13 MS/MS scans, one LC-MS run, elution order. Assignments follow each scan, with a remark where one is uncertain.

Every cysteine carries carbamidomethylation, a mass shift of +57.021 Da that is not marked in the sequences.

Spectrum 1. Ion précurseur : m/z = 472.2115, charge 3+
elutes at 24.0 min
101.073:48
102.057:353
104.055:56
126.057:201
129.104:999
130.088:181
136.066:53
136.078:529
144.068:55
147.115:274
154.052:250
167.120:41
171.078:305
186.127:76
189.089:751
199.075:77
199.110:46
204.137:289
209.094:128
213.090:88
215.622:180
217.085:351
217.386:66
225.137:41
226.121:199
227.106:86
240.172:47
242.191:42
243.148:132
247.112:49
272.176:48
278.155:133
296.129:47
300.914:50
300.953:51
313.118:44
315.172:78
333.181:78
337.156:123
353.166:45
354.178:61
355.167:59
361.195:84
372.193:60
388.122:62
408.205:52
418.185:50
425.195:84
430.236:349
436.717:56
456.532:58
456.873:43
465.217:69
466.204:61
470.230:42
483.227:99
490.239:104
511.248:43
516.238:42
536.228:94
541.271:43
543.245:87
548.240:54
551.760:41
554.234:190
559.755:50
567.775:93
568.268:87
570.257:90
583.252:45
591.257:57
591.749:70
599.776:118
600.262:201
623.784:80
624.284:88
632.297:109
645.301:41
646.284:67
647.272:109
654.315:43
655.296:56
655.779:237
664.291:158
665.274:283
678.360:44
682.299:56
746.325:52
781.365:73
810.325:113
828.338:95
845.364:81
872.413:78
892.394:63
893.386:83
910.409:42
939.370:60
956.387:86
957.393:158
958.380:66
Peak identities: 147.115 y1 +K, 278.155 y2 +M, 425.195 y3 +M[Oxidation], 554.234 y4 +E, 682.299 y5 +Q, 845.364 y6 +Y, 956.387 y7 +E[Dehydrated], 599.776 y9^2+ +NK, 664.291 y10^2+ +E, 217.085 b2 +SE, 570.257 b5 +NKE[Dehydrated], 129.104 y1-H2O, 130.088 y1-NH3, 361.195 y3-CH4SO, 490.239 y4-CH4SO, 536.228 y4-H2O, 665.274 y5-NH3, 781.365 y6-CH4SO, 828.338 y6-NH3, 892.394 y7-CH4SO, 939.370 y7-NH3, 567.775 y9-CH4SO^2+, 591.257 y9-NH3^2+, 632.297 y10-CH4SO^2+, 655.296 y10-H2O^2+, 655.779 y10-NH3^2+, 199.075 b2-H2O, 313.118 b3-H2O, 189.089 a2, 466.204 precursor-H2O^3+, 372.193 internal-ENK, 483.227 internal-ENKE[Dehydrated], 101.073 Imm-Q, 102.057 Imm-E, 104.055 Imm-M, 136.078 Imm-Y
Candidates, best first:
  SENKE[Dehydrated]YQEM[Oxidation]MK, 60%
  S[Dehydrated]ENKEYQEM[Oxidation]MK, 15%
  SE[Dehydrated]NKEYQEM[Oxidation]MK, 5%
Localization is not certain.

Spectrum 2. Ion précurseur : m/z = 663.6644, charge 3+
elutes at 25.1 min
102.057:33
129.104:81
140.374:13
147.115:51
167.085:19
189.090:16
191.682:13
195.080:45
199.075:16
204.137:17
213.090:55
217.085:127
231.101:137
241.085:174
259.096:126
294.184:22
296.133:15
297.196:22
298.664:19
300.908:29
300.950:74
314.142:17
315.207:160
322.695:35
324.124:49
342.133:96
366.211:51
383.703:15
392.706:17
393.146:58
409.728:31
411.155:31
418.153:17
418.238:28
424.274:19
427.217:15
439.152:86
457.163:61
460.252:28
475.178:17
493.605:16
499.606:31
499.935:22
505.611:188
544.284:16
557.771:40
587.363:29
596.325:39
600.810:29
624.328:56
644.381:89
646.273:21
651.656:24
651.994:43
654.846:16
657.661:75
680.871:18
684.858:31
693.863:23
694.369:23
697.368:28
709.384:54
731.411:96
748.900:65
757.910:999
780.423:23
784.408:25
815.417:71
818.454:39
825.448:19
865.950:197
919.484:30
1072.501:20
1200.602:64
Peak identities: 147.115 y1 +K, 315.207 y3 +PA, 587.363 y6 +GSK, 294.184 y6^2+, 644.381 y7 +G, 322.695 y7^2+, 731.411 y8 +S, 366.211 y8^2+, 818.454 y9 +S, 409.728 y9^2+, 460.252 y10^2+ +T, 624.328 y13^2+ +RGD, 680.871 y14^2+ +I, 709.384 y15^2+ +G, 757.910 y16^2+ +P, 815.417 y17^2+ +D, 865.950 y18^2+ +T, 259.096 b2 +EE, 475.178 b4 +TD, 129.104 y1-H2O, 297.196 y3-H2O, 748.900 y16-H2O^2+, 241.085 b2-H2O, 342.133 b3-H2O, 457.163 b4-H2O, 102.057 a1, 231.101 a2, 657.661 precursor-H2O^3+, 189.090 internal-TS, 199.075 internal-TD-H2O, 213.090 internal-DP, 217.085 internal-TD, 314.142 internal-TDP, 424.274 internal-PGIR, 596.325 internal-PGIRGD
Candidates, best first:
  EETDPGIRGDTSSGGSKPAK, 99%
PTMs: none
Formula: C80H133N25O34
Precursor mass error: +13.4 ppm
Matched intensity: 71%
Source protein: Elongation factor P (efp, A0AAW9K1X3)

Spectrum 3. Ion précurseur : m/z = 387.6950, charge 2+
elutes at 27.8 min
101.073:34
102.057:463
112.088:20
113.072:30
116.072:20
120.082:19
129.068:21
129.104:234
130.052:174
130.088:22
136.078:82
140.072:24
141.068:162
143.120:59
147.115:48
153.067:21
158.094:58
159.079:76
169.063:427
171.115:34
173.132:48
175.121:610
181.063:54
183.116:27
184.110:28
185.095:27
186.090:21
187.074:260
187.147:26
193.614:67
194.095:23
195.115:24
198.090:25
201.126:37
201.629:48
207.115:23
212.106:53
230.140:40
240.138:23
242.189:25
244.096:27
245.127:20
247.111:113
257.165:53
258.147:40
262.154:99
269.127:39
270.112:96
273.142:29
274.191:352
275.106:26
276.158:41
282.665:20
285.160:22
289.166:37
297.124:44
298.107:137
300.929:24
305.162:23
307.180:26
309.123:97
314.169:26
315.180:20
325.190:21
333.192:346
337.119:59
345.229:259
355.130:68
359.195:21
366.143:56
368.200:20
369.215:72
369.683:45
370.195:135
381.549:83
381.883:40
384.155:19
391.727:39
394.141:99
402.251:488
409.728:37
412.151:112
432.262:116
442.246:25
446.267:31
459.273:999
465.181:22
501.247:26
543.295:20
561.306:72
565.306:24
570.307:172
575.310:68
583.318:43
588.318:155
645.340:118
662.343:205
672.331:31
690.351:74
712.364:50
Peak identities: 175.121 y1 +R, 274.191 y2 +V, 345.229 y3 +A, 402.251 y4 +G, 201.629 y4^2+, 459.273 y5 +G, 230.140 y5^2+, 588.318 y6 +E, 645.340 y7 +G, 187.074 b2 +EG, 158.094 y1-NH3, 257.165 y2-NH3, 442.246 y5-NH3, 570.307 y6-H2O, 314.169 y7-H2O^2+, 169.063 b2-H2O, 298.107 b3-H2O, 355.130 b4-H2O, 412.151 b5-H2O, 102.057 a1, 159.079 a2, 101.073 internal-GA-CO, 129.068 internal-GA, 143.120 internal-AV-CO, 171.115 internal-AV, 186.090 internal-GGA, 244.096 internal-GEG, 285.160 internal-GGAV, 112.088 Imm-R-NH3
Candidates, best first:
  EGEGGAVR, 99%
PTMs: none
Formula: C30H51N11O13
Precursor mass error: +11.2 ppm
Matched intensity: 56%
Source protein: Enolase (eno, A0AAW9JYH5)

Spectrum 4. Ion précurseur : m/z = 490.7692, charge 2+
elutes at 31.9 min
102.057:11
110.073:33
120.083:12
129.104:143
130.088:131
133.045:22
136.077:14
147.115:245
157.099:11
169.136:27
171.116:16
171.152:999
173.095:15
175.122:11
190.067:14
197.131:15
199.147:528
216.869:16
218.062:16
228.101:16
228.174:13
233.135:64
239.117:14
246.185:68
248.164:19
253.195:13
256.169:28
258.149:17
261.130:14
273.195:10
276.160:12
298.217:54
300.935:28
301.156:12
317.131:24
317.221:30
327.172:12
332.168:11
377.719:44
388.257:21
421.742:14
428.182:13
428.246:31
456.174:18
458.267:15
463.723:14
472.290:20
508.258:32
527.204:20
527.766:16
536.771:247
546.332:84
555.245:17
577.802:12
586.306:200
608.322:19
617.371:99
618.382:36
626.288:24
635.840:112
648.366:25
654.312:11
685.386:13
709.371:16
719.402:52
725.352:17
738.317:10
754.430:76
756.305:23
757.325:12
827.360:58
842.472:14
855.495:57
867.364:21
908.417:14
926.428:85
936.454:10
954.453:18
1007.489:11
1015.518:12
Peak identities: 147.115 y1 +K, 248.164 y2 +T, 648.366 y6, 719.402 y7 +A, 261.130 b2 +M[Oxidation]L, 332.168 b3 +A, 129.104 y1-H2O, 130.088 y1-NH3, 197.131 b2-CH4SO, 233.135 a2, 458.267 precursor-CH4SO^2+, 102.057 Imm-E
Candidates, best first:
  M[Oxidation]LAGTEITK picked at isotope +1, 40%

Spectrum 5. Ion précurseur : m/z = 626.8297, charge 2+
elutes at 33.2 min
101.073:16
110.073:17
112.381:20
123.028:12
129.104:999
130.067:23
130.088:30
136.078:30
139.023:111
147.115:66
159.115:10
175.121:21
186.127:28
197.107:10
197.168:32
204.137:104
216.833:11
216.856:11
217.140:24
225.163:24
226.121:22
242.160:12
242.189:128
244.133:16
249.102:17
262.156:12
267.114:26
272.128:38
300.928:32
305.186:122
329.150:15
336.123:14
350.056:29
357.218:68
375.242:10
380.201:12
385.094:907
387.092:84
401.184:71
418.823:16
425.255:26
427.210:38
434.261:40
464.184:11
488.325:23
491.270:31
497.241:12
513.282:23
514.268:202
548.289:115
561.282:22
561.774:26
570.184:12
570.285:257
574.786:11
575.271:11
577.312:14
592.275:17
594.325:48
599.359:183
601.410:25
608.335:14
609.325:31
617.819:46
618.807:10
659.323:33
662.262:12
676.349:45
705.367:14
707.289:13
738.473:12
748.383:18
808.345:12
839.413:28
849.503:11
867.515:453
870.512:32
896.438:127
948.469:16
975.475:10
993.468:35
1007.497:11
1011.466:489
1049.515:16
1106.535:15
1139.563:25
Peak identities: 147.115 y1 +K, 204.137 y2 +G, 305.186 y3 +T, 491.270 y4 +W, 548.289 y5 +G, 676.349 y6 +Q, 839.413 y7 +Y, 896.438 y8 +G, 1011.466 y9 +N[Deamidated], 1139.563 y10 +K, 570.285 y10^2+, 242.189 b2 +LK, 357.218 b3 +N[Deamidated], 705.367 b6 +GYQ, 948.469 b8 +GW, 1049.515 b9 +T, 1106.535 b10 +G, 129.104 y1-H2O, 130.088 y1-NH3, 186.127 y2-H2O, 659.323 y6-NH3, 561.282 y10-H2O^2+, 561.774 y10-NH3^2+, 225.163 b2-NH3, 617.819 precursor-H2O^2+, 336.123 internal-N[Deamidated]GY, 464.184 internal-N[Deamidated]GYQ, 101.073 Imm-Q, 136.078 Imm-Y
Candidates, best first:
  LKN[Deamidated]GYQGWTGK, 99%
PTMs: deamidation on N3
Formula: C57H85N15O17
Precursor mass error: +16.0 ppm
Matched intensity: 50%
Source protein: Rhodanese-like domain-containing protein (RAK27_06245, A0AAW9JP61)

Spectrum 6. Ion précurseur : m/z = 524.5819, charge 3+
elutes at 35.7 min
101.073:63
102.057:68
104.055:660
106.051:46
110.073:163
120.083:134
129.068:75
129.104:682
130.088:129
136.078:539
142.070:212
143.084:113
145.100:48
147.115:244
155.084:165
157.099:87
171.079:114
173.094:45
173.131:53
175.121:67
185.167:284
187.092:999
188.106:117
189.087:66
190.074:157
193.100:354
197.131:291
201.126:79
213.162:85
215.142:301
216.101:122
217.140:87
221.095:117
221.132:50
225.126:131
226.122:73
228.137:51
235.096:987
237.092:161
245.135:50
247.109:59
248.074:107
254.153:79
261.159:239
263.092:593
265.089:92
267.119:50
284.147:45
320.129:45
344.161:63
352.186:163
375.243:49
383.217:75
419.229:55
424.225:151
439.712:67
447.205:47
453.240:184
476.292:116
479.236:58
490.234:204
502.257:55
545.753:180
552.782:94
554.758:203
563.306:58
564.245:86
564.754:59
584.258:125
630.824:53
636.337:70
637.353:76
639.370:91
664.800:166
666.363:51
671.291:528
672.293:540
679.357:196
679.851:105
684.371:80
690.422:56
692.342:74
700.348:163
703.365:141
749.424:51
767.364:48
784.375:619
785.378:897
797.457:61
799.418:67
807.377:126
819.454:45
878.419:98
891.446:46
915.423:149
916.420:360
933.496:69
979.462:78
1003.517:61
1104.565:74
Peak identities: 147.115 y1 +K, 563.306 y4 +MRE, 692.342 y5 +E, 807.377 y6 +D, 878.419 y7 +A, 439.712 y7^2+, 979.462 y8 +T, 490.234 y8^2+, 554.758 y9^2+ +E, 664.800 y11^2+ +GY, 129.104 y1-H2O, 130.088 y1-NH3, 545.753 y9-H2O^2+, 225.126 b2-H2O, 102.057 a1, 215.142 a2, 104.055 Imm-M, 136.078 Imm-Y
Candidates, best first:
  ELGYETADEMREK picked at isotope +1, 99%
PTMs: none
Formula: C65H103N17O26S
Matched intensity: 24%
Source protein: Histidine phosphatase family protein (RAK27_00685, A0AAW9JUK8)

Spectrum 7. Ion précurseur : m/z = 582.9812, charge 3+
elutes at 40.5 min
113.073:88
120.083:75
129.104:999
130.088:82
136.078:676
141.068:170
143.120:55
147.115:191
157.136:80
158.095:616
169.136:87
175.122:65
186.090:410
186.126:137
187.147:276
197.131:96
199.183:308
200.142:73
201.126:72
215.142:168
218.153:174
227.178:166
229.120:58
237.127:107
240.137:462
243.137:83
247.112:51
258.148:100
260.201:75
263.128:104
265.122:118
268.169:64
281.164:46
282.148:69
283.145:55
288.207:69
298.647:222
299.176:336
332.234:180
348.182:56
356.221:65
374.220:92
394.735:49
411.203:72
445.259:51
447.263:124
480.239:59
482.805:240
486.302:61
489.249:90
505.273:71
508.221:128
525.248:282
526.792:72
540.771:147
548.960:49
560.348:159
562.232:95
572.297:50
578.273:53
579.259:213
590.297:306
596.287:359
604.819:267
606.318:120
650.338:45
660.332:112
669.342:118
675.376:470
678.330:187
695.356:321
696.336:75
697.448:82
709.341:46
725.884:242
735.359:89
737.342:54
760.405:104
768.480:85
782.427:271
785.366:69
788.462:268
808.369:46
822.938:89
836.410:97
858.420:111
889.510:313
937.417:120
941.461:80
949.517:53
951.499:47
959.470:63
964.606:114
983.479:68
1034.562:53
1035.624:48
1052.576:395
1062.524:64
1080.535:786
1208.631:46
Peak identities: 147.115 y1 +K, 332.234 y3 +GK, 447.263 y4 +D, 560.348 y5 +I, 675.376 y6 +D, 788.462 y7 +I, 394.735 y7^2+, 889.510 y8 +T, 445.259 y8^2+, 1052.576 y9 +Y, 526.792 y9^2+, 283.145 b3 +KN[Ammonia-loss]G, 411.203 b4 +Q, 525.248 b5 +N, 263.128 b5^2+, 596.287 b6 +A, 298.647 b6^2+, 695.356 b7 +V, 348.182 b7^2+, 858.420 b8 +Y, 959.470 b9 +T, 480.239 b9^2+, 129.104 y1-H2O, 130.088 y1-NH3, 1034.562 y9-H2O, 508.221 b5-NH3, 578.273 b6-H2O, 579.259 b6-NH3, 678.330 b7-NH3, 941.461 b9-H2O, 136.078 Imm-Y
Candidates, best first:
  KN[Ammonia-loss]GQNAVYTIDIDGKK, 30%
  KNGQN[Ammonia-loss]AVYTIDIDGKK, 20%
  KNGQ[Ammonia-loss]NAVYTIDIDGKK, 20%
Localization is not certain.

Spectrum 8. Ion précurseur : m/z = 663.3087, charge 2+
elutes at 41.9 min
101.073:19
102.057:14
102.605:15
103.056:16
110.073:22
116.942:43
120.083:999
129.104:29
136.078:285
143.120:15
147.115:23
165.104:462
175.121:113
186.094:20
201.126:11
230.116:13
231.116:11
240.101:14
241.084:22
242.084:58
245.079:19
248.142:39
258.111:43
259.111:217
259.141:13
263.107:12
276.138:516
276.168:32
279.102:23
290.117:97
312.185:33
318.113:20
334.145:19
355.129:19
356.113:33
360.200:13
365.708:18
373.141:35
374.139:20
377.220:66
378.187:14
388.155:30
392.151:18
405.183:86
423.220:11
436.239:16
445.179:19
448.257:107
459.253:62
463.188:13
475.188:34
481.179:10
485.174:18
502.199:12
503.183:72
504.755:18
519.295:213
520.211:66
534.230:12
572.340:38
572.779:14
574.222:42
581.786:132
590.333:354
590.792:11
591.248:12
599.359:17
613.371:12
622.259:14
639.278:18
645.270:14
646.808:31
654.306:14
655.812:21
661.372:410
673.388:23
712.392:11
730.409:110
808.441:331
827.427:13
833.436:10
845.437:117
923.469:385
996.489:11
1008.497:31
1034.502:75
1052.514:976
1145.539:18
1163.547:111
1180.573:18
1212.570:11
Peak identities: 175.121 y1 +R, 312.185 y2 +H, 459.253 y3 +F, 572.340 y4 +I, 673.388 y5 +T, 730.409 y6 +G, 365.708 y6^2+, 845.437 y7 +D, 423.220 y7^2+, 1008.497 y8 +Y, 504.755 y8^2+, 318.113 b3 +D[Dehydrated]GY, 481.179 b4 +Y, 712.392 y6-H2O, 827.427 y7-H2O, 290.117 a3, 654.306 precursor-H2O^2+, 110.073 Imm-H, 120.083 Imm-F, 136.078 Imm-Y
Candidates, best first:
  D[Dehydrated]GYYDGTIFHR, 70%

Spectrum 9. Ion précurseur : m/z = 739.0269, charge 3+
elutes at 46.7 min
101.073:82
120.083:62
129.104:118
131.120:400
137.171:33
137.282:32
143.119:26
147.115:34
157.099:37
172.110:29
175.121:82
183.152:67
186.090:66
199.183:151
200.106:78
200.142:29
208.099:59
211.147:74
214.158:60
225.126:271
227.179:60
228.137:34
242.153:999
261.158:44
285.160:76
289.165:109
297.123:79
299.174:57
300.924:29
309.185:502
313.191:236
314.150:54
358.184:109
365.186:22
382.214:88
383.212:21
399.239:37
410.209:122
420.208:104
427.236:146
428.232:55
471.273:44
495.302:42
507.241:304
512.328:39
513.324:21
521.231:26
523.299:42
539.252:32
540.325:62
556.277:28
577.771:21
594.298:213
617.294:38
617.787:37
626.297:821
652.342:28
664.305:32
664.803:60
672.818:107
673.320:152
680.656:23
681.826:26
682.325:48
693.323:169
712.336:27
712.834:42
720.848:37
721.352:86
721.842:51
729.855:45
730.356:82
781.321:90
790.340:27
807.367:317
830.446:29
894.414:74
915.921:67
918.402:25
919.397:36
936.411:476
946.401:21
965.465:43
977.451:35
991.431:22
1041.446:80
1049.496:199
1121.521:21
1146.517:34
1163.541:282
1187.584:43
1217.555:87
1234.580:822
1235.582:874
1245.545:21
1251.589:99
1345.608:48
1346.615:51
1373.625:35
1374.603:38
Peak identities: -
Candidates, best first: unassigned

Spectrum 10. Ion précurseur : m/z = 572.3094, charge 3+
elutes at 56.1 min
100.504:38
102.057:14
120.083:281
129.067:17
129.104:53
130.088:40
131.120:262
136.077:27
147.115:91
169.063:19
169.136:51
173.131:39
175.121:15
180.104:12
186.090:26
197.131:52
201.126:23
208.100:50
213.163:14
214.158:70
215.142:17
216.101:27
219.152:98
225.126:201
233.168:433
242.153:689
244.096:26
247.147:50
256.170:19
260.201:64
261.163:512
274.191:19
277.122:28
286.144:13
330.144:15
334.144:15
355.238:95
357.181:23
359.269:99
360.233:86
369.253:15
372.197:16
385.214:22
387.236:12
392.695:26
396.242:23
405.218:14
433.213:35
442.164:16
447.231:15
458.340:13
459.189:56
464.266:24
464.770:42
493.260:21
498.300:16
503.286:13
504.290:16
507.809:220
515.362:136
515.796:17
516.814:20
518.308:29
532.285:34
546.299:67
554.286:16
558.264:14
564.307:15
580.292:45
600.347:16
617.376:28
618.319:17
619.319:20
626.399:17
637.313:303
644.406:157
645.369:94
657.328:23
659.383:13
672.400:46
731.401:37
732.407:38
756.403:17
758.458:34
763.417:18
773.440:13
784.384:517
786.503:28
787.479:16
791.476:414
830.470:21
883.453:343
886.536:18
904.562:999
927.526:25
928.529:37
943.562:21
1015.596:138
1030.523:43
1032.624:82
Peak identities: 175.121 y1 +R, 493.260 y4 +NFG, 580.292 y5 +S, 637.313 y6 +G, 784.384 y7 +F, 392.695 y7^2+, 883.453 y8 +V, 1030.523 y9 +F, 242.153 b2 +LQ, 357.181 b3 +D, 225.126 b2-NH3, 214.158 a2, 360.233 internal-LFV, 120.083 Imm-F
Candidates, best first:
  LQDSKLFVFGSNFGR, 99%
PTMs: none
Formula: C79H119N21O22
Precursor mass error: +13.1 ppm
Matched intensity: 32%
Source protein: ABC transporter substrate-binding protein (RAK27_10625, A0AAW9JRJ4)

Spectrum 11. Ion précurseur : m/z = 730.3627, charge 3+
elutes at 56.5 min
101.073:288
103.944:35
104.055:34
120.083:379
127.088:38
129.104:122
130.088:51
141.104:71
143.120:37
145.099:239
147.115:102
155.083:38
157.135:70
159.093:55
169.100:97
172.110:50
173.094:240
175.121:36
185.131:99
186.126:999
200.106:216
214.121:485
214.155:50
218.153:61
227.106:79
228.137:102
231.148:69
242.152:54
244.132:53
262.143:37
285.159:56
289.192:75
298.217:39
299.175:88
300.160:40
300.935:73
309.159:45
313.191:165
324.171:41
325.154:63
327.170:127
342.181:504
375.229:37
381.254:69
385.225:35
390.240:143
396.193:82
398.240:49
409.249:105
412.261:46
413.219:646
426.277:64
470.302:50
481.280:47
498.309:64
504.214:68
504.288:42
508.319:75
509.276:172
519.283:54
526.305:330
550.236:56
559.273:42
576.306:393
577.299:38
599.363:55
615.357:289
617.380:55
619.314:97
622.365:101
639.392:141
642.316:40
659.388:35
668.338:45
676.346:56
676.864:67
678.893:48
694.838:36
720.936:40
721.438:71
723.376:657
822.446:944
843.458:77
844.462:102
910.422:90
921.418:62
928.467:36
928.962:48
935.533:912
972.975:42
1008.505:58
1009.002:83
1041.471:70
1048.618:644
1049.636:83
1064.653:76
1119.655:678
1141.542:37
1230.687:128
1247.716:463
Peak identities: 147.115 y1 +K, 262.143 y2 +D, 375.229 y3 +L, 910.422 y8, 1041.471 y9 +M, 972.975 y17^2+, 1008.505 y18^2+ +A, 173.094 b2 +TA, 244.132 b3 +A, 668.338 b13^2+, 129.104 y1-H2O, 130.088 y1-NH3, 619.314 y5-H2O, 155.083 b2-H2O, 145.099 a2, 104.055 Imm-M, 120.083 Imm-F, 1009.002 y18^2+ iso1
Candidates, best first:
  TAAGFTIEKEVMGDTFDLDK picked at isotope +1, 65%

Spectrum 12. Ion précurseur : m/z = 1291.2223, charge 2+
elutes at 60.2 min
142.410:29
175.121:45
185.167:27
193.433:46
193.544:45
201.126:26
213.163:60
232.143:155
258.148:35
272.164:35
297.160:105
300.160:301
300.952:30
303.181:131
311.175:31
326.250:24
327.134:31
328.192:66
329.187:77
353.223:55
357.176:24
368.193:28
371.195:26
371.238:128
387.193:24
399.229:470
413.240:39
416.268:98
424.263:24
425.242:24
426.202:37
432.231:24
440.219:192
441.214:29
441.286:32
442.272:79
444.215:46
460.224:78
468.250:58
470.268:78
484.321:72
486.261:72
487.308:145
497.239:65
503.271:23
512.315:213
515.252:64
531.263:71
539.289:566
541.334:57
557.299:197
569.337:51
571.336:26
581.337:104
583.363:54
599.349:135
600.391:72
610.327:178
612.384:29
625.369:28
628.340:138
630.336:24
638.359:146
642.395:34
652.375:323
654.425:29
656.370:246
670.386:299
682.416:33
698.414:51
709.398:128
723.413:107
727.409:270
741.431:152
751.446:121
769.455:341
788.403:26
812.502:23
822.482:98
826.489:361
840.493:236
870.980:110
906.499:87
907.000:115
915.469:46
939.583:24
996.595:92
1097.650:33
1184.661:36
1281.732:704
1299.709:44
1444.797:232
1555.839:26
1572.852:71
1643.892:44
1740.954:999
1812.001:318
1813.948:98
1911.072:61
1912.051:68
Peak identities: 175.121 y1 +R, 232.143 y2 +G, 303.181 y3 +A, 416.268 y4 +L, 487.308 y5 +A, 600.391 y6 +I, 826.489 y8 +PE, 939.583 y9 +L, 996.595 y10 +G, 1097.650 y11 +T, 1281.732 y13 +PS, 1444.797 y14 +Y, 1572.852 y15 +Q, 1643.892 y16 +A, 1740.954 y17 +P, 870.980 y17^2+, 1812.001 y18 +A, 906.499 y18^2+, 1911.072 y19 +V, 300.160 b3 +ADI, 399.229 b4 +V, 512.315 b5 +I, 599.349 b6 +S, 670.386 b7 +A, 769.455 b8 +V, 840.493 b9 +A, 1299.709 b13, 583.363 y6-NH3, 1555.839 y15-NH3, 581.337 b6-H2O, 652.375 b7-H2O, 751.446 b8-H2O, 822.482 b9-H2O, 272.164 a3, 484.321 a5, 812.502 a9, 185.167 internal-IV-CO, 201.126 internal-IS, 213.163 internal-IV, 258.148 internal-SAV, 297.160 internal-PAQ, 326.250 internal-IVI, 328.192 internal-DIV, 329.187 internal-SAVA, 460.224 internal-PAQY, 907.000 y18^2+ iso1
Candidates, best first:
  ADIVISAVAPAQYPSTGLPEIALAGR picked at isotope +1, 99%
PTMs: none
Formula: C116H190N30O36
Matched intensity: 63%
Source protein: Probable GTP-binding protein EngB (yihA, A0AAW9K4M4)

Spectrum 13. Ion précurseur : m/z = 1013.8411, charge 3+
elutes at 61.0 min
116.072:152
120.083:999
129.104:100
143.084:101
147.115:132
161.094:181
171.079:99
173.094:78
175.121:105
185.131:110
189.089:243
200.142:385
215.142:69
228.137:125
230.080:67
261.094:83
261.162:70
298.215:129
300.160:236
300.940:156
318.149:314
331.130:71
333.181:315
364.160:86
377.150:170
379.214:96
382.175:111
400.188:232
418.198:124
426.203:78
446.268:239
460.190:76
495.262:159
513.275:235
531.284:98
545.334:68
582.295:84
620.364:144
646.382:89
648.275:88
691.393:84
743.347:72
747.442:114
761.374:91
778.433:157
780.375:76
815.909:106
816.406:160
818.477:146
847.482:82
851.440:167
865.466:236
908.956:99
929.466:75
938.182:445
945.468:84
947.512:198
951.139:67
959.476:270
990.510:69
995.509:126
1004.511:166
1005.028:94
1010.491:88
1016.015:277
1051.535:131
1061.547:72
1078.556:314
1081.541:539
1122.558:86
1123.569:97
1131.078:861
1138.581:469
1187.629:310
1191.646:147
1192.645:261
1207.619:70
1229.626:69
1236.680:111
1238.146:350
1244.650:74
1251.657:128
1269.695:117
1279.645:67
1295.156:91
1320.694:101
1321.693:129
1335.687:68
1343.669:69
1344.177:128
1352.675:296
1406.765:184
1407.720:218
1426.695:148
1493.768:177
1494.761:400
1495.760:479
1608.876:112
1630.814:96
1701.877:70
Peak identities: 175.121 y1 +R, 379.214 y3 +GF, 620.364 y6 +GAL, 691.393 y7 +A, 778.433 y8 +S, 865.466 y9 +S, 1051.535 y10 +W, 1138.581 y11 +S, 1251.657 y12 +I, 1493.768 y15 +GNA, 1630.814 y16 +H, 815.909 y16^2+, 1701.877 y17 +A, 851.440 y17^2+, 908.956 y18^2+ +D, 959.476 y19^2+ +T, 1016.015 y20^2+ +I, 1081.541 y21^2+ +M, 1131.078 y22^2+ +V, 1187.629 y23^2+ +I, 1238.146 y24^2+ +T, 1295.156 y25^2+ +N, 1352.675 y26^2+ +N[Deamidated], 951.139 y27^3+ +F, 189.089 b2 +ST, 1122.558 b10, 1229.626 y24-NH3^2+, 1343.669 y26-H2O^2+, 1344.177 y26-NH3^2+, 171.079 b2-H2O, 318.149 b3-H2O, 648.275 b6-H2O, 161.094 a2, 185.131 internal-AI, 215.142 internal-TI, 230.080 internal-N[Deamidated]N, 331.130 internal-N[Deamidated]NT, 377.150 internal-FN[Deamidated]N, 120.083 Imm-F, 816.406 y16^2+ iso1, 1123.569 b10 iso1
Candidates, best first:
  STFN[Deamidated]NTIVMITDAHGNAISWSSAGALGFR, 60%
  STFNN[Deamidated]TIVMITDAHGNAISWSSAGALGFR, 35%
Localization is not certain.
Source protein: Small ribosomal subunit protein uS11 (rpsK, A0AAW9K0P6)

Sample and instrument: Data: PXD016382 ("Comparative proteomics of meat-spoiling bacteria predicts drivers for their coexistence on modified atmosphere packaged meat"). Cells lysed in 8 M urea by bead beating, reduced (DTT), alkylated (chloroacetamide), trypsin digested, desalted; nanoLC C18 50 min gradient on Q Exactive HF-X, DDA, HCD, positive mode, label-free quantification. Sample conditions: material: bacterial cells; medium: meat simulation medium; time: exponential growth phase. Enzyme: trypsin. Instrument: Q Exactive HF-X; fragmentation: HCD.